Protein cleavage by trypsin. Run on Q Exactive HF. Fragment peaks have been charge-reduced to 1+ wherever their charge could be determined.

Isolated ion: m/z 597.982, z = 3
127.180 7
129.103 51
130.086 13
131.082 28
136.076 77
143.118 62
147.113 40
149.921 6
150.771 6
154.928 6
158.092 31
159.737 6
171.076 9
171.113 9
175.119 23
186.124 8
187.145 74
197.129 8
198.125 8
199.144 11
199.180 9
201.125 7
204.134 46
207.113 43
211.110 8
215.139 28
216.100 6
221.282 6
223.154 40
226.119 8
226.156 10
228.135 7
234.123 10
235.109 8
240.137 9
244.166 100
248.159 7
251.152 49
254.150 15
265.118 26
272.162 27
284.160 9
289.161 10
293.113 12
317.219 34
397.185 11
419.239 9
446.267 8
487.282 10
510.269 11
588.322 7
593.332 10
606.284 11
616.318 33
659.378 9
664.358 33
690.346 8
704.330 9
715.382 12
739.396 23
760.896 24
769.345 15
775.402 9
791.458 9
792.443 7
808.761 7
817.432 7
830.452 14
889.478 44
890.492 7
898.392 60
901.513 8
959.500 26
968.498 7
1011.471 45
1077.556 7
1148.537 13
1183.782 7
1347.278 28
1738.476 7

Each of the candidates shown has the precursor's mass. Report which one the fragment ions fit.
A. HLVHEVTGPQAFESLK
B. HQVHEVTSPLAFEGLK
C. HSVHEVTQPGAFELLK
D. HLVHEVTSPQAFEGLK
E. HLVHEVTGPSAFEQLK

Answer: D (HLVHEVTSPQAFEGLK).

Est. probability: 98%
Peaks accounted for: {"129.10": "y1-H2O", "130.09": "y1-NH3", "147.11": "y1", "223.15": "a2", "251.15": "b2", "317.22": "y3", "446.27": "y4", "487.28": "b4", "588.32": "a5", "593.33": "y5", "616.32": "b5", "664.36": "y6", "715.38": "b6", "775.40": "y7-NH3", "889.48": "y8", "959.50": "y9-NH3", "1077.56": "y10"}